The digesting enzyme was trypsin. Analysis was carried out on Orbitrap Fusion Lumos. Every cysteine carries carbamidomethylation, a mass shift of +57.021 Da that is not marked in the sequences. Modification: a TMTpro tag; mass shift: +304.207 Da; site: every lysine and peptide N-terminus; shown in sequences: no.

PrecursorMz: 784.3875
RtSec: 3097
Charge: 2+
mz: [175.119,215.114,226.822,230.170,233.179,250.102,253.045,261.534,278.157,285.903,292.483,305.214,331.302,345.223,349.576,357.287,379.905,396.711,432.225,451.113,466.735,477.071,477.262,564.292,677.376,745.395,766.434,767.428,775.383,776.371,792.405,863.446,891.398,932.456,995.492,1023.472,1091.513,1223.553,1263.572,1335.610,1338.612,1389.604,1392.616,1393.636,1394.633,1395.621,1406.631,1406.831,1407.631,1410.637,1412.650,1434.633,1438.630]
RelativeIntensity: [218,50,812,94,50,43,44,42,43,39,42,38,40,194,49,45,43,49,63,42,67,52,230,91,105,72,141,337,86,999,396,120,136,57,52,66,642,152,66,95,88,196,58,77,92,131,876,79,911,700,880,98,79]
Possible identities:
#1 GDSLDACAELGR (99%)
Modified residues: only the fixed ones
Formula: C57[13C]7H107N17[15N]2O24S
Precursor mass error: -1.8 ppm
Explained intensity: 34%
Bond coverage: 8 of 11
Neutral mass: 1566.760 Da
Matched peaks:
y1	175.119
y2-NH3	215.114
whole tag	305.214
y3	345.223
b2	477.262
b3	564.292
b4	677.376
parent-H2O 2+	775.383
y7	776.371
b5	792.405
b6	863.446
y8	891.398
b7	1023.472
y10	1091.513
b9	1223.553